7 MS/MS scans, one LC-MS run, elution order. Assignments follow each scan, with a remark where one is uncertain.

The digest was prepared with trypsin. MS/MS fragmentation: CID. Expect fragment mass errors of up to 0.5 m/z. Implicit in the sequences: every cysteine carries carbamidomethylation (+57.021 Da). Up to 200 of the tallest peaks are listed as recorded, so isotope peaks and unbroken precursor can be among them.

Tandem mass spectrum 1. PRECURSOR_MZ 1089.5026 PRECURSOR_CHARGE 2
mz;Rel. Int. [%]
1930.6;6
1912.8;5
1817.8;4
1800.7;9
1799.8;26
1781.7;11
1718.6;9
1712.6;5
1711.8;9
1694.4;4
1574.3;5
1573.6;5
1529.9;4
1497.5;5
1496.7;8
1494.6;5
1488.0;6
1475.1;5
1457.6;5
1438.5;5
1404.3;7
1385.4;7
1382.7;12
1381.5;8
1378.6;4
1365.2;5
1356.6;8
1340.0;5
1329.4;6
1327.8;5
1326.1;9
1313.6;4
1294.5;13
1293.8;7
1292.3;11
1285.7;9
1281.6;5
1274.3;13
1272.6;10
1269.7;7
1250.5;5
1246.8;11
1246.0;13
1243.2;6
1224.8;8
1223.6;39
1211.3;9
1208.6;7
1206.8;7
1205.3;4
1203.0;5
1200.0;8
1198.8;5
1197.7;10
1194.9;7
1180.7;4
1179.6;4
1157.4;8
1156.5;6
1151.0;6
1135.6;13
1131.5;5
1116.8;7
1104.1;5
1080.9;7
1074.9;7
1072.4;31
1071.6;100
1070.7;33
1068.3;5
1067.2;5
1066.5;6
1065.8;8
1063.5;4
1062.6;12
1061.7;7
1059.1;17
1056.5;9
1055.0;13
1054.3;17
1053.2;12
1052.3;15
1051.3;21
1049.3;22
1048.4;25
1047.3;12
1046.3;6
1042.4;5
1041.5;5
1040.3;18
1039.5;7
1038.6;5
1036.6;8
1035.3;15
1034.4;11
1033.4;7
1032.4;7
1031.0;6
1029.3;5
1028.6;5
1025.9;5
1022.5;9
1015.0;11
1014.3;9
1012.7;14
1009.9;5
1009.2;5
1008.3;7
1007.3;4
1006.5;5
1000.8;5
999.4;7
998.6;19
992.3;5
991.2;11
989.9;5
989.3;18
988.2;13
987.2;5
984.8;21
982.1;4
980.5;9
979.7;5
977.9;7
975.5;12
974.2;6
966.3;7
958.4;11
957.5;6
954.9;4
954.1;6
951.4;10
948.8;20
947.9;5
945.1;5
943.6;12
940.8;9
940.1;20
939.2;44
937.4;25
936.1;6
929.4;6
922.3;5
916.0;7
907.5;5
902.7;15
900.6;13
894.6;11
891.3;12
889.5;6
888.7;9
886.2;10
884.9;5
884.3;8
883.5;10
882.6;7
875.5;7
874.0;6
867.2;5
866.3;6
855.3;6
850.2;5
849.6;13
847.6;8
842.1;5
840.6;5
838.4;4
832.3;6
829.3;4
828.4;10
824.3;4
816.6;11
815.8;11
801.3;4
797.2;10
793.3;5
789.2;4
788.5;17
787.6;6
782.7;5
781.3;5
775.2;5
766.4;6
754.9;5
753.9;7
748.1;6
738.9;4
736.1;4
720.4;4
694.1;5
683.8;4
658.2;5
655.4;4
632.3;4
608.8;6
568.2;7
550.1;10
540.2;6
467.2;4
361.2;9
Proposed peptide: [Gln->pyro-Glu]-QVANATNDSAGDGTTCATVLTK
Confidence in the match: 99%
Molecular formula: C87H144N26O37S
Monoisotopic mass: 2176.9906 Da
Neutral mass: 2176.991 Da
Order not shown by the fragments: Q1-A5, G11-D12, G13-T14, T15-C16, A17-T18, L20-K22
Peak labels:
* 361.2 = y3
* 467.2 = b5
* 540.2 = a6
* 550.1 = b6-H2O
* 568.2 = b6
* 632.3 = y6
* 797.2 = b8
* 866.3 = b9-H2O
* 884.3 = b9
* 937.4 = b10-H2O
* 1034.4 = y10-NH3 or y21²⁺
* 1051.3 = y10
* 1052.3 = y10+i
* 1223.6 = y12
* 1224.8 = y12+i
* 1285.7 = b14
* 1294.5 = y13
* 1496.7 = y15
* 1497.5 = y15+i
* 1711.8 = y17
* 1712.6 = y17+i
* 1718.6 = b18
* 1799.8 = b19-H2O
* 1817.8 = b19
* 1912.8 = b20-H2O

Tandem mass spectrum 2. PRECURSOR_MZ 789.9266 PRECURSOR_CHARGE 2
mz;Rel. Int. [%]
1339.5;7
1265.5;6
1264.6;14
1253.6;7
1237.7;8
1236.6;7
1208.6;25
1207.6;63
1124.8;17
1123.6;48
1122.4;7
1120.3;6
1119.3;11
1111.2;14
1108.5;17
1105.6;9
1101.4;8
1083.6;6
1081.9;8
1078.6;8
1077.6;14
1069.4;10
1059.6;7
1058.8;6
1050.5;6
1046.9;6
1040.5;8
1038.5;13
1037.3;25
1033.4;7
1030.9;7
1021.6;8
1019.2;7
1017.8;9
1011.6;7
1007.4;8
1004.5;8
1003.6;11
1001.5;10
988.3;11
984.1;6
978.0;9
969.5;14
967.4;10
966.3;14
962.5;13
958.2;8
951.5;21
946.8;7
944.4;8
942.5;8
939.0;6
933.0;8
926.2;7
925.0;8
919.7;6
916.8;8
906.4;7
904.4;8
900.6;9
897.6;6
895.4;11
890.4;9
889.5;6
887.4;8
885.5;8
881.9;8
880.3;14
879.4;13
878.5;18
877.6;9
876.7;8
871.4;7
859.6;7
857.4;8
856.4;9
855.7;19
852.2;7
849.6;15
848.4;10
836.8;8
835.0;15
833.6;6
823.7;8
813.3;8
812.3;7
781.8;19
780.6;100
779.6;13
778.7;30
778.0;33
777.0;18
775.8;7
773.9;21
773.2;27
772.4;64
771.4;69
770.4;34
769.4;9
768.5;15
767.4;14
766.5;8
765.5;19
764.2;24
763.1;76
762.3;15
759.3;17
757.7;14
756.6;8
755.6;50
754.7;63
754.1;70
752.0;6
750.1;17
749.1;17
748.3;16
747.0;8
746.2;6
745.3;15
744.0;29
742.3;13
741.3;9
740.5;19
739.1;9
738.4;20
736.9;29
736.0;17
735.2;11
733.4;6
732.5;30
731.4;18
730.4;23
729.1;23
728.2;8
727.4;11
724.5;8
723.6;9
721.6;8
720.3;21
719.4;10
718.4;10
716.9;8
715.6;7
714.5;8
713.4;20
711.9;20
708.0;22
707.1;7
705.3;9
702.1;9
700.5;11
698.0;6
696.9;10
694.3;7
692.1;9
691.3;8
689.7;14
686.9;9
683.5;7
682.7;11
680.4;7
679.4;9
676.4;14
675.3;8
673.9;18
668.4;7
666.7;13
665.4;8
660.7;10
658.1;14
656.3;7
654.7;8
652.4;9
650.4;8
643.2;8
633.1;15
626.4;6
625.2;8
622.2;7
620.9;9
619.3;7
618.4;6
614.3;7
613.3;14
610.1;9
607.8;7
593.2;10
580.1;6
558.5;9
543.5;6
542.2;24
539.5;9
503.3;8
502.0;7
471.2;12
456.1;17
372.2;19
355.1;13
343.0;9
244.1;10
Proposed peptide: [Acetyl]-ASAALPEAAAAAAVQPK
Confidence in the match: 99%
Molecular formula: C69H115N19O23
Monoisotopic mass: 1577.8413 Da
Neutral mass: 1577.839 Da
Order not shown by the fragments: A1-A4, P6-E7, Q15-K17
Peak labels:
* 244.1 = y2 or a3
* 343.0 = b4
* 372.2 = y3
* 456.1 = b5
* 471.2 = y4
* 542.2 = y5
* 613.3 = y6
* 614.3 = y6+i
* 780.6 = precursor-H2O²⁺
* 895.4 = b10
* 897.6 = y10
* 966.3 = b11
* 967.4 = b11+i
* 1108.5 = b13
* 1123.6 = y12
* 1124.8 = y12+i
* 1207.6 = b14
* 1208.6 = b14+i
* 1236.6 = y13

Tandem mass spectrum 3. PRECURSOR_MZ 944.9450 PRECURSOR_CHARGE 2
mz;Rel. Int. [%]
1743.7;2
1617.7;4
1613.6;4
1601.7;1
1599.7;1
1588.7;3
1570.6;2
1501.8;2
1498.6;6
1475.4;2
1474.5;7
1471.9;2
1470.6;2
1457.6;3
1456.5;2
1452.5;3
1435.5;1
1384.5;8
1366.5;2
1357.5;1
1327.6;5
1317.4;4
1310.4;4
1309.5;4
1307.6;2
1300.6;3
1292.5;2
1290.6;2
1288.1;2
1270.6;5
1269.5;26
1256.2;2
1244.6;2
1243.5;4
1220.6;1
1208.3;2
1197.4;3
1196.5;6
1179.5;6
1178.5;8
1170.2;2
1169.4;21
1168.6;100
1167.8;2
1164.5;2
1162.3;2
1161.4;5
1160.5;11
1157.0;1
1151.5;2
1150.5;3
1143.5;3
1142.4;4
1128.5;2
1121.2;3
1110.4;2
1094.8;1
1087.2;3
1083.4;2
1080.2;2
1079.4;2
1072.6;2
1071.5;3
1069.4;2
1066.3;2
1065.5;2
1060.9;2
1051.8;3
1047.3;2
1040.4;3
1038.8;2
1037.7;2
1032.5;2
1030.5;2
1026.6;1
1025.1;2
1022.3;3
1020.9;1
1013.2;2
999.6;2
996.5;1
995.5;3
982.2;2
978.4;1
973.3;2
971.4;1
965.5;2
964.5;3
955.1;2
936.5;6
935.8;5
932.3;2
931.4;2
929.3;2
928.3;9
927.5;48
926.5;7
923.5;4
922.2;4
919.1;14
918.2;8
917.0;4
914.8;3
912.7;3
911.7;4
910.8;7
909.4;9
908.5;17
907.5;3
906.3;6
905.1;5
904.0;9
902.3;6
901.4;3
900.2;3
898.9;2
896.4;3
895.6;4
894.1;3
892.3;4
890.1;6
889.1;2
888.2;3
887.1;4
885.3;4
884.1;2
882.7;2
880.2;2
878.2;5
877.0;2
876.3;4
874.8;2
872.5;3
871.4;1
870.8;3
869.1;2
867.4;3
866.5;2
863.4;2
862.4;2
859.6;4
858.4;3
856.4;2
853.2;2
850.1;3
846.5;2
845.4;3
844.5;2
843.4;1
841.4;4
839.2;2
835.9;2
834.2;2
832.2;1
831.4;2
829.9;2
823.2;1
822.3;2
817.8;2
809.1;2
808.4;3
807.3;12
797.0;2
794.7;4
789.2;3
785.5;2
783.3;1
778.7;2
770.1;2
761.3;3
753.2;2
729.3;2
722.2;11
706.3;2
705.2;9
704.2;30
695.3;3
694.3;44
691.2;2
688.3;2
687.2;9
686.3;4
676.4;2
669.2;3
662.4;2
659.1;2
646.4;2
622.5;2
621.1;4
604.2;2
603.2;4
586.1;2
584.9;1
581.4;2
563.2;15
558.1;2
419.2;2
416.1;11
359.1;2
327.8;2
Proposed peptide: NSVSGSGGTFSFDNLFPR
Confidence in the match: 90%
Molecular formula: C83H121N23O28
Monoisotopic mass: 1887.8751 Da
Neutral mass: 1887.875 Da
Order not shown by the fragments: N1-V3, S4-G7, G8-F10, D13-L15, P17-R18
Peak labels:
* 419.2 = y3
* 563.2 = y9-H2O²⁺ or y9-NH3²⁺
* 729.3 = b9-H2O
* 761.3 = y6
* 908.5 = y7
* 909.4 = y7+i
* 964.5 = b11-NH3
* 965.5 = b11-NH3+i
* 995.5 = y8
* 996.5 = y8+i
* 1110.4 = b12-H2O
* 1300.6 = y11
* 1588.7 = y15
* 1617.7 = b16

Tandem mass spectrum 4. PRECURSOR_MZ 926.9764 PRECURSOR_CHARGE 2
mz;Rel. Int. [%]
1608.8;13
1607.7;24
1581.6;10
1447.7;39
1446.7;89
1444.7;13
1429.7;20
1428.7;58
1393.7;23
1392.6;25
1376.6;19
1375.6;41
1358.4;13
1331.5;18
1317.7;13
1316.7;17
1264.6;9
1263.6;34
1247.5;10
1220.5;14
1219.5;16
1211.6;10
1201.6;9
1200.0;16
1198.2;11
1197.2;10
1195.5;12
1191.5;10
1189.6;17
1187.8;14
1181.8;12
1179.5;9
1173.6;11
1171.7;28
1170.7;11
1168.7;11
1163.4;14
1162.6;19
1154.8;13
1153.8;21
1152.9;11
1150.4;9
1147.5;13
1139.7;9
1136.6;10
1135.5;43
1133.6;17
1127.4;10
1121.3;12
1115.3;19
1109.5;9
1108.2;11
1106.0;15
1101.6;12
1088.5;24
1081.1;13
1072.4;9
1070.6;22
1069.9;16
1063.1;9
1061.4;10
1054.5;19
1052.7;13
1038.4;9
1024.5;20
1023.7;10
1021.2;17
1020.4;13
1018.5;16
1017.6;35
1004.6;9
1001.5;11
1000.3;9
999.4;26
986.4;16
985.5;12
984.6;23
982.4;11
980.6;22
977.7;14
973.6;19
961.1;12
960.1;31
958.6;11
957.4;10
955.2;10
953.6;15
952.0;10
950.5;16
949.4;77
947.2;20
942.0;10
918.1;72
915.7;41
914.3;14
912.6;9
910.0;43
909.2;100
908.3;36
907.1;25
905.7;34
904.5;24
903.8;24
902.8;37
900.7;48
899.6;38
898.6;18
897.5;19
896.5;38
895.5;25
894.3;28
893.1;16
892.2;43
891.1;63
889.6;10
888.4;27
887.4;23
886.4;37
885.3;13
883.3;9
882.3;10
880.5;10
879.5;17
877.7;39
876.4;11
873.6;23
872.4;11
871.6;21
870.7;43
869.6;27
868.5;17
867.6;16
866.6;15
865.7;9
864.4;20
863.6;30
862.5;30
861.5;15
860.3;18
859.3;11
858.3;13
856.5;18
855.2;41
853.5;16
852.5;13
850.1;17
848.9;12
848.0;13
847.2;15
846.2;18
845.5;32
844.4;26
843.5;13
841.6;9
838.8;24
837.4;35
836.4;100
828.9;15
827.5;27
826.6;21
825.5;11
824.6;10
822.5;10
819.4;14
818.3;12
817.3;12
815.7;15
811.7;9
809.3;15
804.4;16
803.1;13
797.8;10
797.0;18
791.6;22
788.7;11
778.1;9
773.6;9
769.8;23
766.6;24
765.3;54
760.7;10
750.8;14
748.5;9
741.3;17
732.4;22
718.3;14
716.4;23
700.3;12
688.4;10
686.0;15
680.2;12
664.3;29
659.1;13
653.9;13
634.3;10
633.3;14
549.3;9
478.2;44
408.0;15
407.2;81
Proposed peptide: NEYDAANLLGKQEFIK
Confidence in the match: 60%
Neutral mass: 1851.938 Da
Peak labels:
* 407.2 = y3 or b3
* 664.3 = y5 or b6
* 778.1 = b7
* 891.1 = b8
* 892.2 = b8+i
* 918.1 = precursor-H2O²⁺
* 986.4 = b9-H2O
* 1061.4 = b10
* 1189.6 = y10 or b11
* 1331.5 = y12
* 1446.7 = y13
* 1447.7 = y13+i

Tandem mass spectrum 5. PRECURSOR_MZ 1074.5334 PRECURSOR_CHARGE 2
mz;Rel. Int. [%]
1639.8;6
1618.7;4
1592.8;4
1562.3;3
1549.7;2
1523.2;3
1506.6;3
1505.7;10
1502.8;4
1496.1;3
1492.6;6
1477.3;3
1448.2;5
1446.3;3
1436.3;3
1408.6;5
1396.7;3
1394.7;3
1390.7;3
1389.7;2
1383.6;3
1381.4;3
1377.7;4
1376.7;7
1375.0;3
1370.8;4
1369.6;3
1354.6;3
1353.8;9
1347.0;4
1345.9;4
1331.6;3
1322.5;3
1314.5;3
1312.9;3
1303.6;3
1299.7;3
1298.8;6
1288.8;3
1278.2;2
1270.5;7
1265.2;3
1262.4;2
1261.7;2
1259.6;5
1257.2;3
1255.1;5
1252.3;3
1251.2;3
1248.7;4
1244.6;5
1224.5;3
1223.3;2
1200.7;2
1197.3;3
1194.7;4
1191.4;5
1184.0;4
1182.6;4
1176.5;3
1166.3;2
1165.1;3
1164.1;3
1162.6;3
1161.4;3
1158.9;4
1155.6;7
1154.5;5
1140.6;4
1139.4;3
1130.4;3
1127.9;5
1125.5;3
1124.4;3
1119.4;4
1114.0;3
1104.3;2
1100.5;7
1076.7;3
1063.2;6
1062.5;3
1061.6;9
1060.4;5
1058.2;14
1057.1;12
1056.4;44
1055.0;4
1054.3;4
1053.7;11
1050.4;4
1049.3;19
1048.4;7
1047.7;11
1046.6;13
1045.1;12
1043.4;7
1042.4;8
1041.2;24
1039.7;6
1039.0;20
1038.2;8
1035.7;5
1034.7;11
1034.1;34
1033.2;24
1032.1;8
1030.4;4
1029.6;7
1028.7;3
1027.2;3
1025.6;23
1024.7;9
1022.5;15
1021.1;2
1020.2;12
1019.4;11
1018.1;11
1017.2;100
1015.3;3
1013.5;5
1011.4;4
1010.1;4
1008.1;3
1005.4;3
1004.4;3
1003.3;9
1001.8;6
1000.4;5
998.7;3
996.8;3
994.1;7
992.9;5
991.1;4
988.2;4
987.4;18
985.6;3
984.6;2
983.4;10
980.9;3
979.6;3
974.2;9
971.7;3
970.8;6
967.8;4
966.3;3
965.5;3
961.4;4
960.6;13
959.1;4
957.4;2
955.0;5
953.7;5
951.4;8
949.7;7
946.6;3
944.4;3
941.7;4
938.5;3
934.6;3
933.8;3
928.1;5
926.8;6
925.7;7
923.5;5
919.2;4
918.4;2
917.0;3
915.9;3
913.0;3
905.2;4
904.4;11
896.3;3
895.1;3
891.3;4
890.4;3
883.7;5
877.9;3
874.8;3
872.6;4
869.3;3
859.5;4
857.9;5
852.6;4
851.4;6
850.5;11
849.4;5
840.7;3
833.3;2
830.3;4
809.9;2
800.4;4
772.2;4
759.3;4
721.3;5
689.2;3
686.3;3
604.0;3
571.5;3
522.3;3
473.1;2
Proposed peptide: LDISTLEEFIHENYTAPR
Confidence in the match: 90%
Molecular formula: C96H146N24O32
Monoisotopic mass: 2147.0535 Da
Neutral mass: 2147.052 Da
Order not shown by the fragments: L1-D2, S4-L6, E8-F9, N13-R18
Peak labels:
* 721.3 = y6
* 850.5 = y7
* 851.4 = y7+i
* 904.4 = y15²⁺
* 960.6 = y16²⁺
* 987.4 = y8
* 988.2 = y8+i
* 1100.5 = y9
* 1298.8 = b11
* 1299.7 = b11+i
* 1376.7 = y11
* 1377.7 = y11+i
* 1505.7 = y12
* 1506.6 = y12+i

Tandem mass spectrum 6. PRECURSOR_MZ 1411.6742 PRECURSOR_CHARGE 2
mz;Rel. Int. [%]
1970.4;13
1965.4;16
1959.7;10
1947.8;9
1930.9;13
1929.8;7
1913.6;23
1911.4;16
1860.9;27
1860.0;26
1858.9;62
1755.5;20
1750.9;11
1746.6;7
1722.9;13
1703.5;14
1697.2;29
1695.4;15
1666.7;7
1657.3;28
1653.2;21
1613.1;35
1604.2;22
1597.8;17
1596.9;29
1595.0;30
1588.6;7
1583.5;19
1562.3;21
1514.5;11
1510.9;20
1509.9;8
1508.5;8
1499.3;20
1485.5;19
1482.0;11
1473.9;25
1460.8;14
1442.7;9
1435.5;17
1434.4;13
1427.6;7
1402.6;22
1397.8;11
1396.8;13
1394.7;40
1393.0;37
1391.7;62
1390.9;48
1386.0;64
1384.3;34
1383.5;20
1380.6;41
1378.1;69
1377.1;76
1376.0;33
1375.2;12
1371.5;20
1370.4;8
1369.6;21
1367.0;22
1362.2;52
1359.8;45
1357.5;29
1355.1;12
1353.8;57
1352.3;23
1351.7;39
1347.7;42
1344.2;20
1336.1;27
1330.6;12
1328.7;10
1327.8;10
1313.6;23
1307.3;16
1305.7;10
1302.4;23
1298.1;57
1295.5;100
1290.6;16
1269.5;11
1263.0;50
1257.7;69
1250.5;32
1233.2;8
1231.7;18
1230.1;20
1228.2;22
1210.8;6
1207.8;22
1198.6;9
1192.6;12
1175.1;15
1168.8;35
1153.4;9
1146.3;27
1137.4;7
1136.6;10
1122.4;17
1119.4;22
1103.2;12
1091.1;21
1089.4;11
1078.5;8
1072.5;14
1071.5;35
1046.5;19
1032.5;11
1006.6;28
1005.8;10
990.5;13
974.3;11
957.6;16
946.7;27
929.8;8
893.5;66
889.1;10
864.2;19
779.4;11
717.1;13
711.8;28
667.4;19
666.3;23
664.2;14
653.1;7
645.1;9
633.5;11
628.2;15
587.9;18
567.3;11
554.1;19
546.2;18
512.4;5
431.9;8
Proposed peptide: TYVDTTPGEFDSFQDIINLYEGGIK
Confidence in the match: 99%
Molecular formula: C128H188N28O44
Monoisotopic mass: 2821.3334 Da
Neutral mass: 2821.334 Da
Order not shown by the fragments: T1-V3, D4-T6, P7-E9, F10-D11, F13-Q14, Y20-K25
Peak labels:
* 653.1 = a6
* 666.3 = y6
* 779.4 = y7
* 893.5 = y8
* 1006.6 = y9
* 1071.5 = y19²⁺
* 1230.1 = y22²⁺
* 1295.5 = b12-H2O
* 1313.6 = b12
* 1402.6 = precursor-H2O²⁺
* 1509.9 = y13
* 1588.6 = b14
* 1596.9 = y14
* 1597.8 = y14+i
* 1703.5 = b15
* 1858.9 = y16
* 1860.0 = y16+i
* 1929.8 = b17

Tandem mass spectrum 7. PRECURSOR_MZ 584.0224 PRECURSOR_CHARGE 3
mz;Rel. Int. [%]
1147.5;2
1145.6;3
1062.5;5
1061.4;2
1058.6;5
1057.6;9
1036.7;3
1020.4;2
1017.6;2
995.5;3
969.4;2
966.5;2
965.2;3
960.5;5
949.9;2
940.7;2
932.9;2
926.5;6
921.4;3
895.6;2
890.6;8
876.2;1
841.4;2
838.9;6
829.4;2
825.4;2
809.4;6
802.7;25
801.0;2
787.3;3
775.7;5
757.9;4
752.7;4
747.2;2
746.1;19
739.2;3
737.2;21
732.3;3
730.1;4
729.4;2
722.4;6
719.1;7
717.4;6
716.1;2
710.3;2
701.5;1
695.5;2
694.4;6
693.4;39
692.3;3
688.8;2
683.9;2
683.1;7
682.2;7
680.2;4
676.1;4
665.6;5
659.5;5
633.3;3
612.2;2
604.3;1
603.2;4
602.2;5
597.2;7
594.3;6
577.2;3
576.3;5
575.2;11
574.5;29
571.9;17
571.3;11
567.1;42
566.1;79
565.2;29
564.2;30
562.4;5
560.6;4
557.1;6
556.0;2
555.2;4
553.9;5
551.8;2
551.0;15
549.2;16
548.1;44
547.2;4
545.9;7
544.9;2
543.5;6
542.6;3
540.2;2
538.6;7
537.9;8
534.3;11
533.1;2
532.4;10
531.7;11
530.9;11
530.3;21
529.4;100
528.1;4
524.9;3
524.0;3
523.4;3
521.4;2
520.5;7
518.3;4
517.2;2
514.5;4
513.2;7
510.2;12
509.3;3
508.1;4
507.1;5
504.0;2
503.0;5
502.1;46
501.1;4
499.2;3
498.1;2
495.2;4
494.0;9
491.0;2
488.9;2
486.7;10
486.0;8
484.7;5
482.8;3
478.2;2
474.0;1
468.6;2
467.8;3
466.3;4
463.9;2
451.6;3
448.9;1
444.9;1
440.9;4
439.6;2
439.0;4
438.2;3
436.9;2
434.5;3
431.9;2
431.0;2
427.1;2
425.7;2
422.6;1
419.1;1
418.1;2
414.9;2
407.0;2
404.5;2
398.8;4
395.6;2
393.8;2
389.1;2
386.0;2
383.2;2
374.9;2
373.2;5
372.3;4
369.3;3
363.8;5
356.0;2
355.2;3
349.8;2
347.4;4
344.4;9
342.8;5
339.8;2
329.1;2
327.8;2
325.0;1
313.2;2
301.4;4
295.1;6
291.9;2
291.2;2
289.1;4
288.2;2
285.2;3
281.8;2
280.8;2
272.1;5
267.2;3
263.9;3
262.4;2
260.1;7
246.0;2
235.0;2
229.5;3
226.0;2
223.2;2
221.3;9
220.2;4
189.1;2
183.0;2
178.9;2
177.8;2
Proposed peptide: QALPALVPMLLETLLK
Confidence in the match: 99%
Molecular formula: C82H144N18O21S
Monoisotopic mass: 1749.0474 Da
Neutral mass: 1749.045 Da
Order not shown by the fragments: Q1-L3, P4-L6, E12-L14, L15-K16
Peak labels:
* 260.1 = y2
* 313.2 = b3
* 529.4 = y9²⁺
* 574.5 = b11²⁺
* 594.3 = b6
* 693.4 = b7
* 694.4 = b7+i
* 737.2 = b14-H2O²⁺
* 746.1 = b14²⁺
* 802.7 = b15²⁺ or y15-H2O²⁺
* 921.4 = b9
* 960.5 = y8
* 1057.6 = y9
* 1058.6 = y9+i